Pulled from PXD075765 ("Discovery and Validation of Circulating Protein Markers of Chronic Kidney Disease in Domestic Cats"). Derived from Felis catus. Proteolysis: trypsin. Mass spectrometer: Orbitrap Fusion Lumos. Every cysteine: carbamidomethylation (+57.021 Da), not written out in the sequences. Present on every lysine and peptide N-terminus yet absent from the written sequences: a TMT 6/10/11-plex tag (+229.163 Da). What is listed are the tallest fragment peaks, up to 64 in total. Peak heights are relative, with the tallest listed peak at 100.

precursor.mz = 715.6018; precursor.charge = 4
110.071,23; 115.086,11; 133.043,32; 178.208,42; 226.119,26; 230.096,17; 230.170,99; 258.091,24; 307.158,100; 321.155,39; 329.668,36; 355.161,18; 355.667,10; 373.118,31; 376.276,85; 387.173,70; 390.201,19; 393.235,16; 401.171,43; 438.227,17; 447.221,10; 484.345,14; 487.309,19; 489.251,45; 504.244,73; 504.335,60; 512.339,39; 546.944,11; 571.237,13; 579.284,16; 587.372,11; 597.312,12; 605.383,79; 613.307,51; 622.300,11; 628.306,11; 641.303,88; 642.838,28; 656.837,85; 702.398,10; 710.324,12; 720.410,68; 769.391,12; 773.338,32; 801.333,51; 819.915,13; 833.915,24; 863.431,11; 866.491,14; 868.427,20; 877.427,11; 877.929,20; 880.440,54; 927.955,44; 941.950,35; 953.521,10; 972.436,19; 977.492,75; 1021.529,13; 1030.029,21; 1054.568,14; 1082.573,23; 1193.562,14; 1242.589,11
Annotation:
* 110.071 = Imm-H
* 133.043 = Imm-C(cam)
* 226.119 = internal PQ
* 230.096 = internal CP-CO
* 230.170 = cleaved tag
* 258.091 = internal CP
* 321.155 = b4 2+
* 355.161 = internal PQE
* 373.118 = internal PCD
* 376.276 = y1
* 390.201 = b1
* 401.171 = b5 2+
* 438.227 = b8 3+
* 447.221 = b2
* 487.309 = y2-NH3
* 489.251 = y6 2+
* 504.244 = b3
* 504.335 = y2
* 512.339 = internal PGK
* 571.237 = internal PQESE
* 587.372 = y3-H2O
* 605.383 = y3
* 613.307 = a4
* 628.306 = b13 3+
* 641.303 = b4
* 656.837 = b8 2+
* 702.398 = y4-H2O
* 720.410 = y4
* 769.391 = b10 2+
* 773.338 = a5
* 801.333 = b5
* 833.915 = b11 2+
* 866.491 = internal PGKPQE
* 868.427 = b12-H2O 2+
* 877.427 = b12 2+
* 877.929 = b12 2+ 13C
* 880.440 = y5
* 941.950 = b13 2+
* 977.492 = y6
* 1030.029 = y14 2+
* 1193.562 = y8
Match: CGGHCPGKPQESEPCDTQK [very strong]
Modifications: only the fixed ones
Molecular formula: C109[13C]12H194N31[15N]3O39S3
Precursor mass error: +2.2 ppm
Bond coverage: 15 of 18
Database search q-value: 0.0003
Protein's organism: Felis catus
Neutral mass: 2858.378 Da
Order not fixed by the main ion series: P6-K8, P9-Q10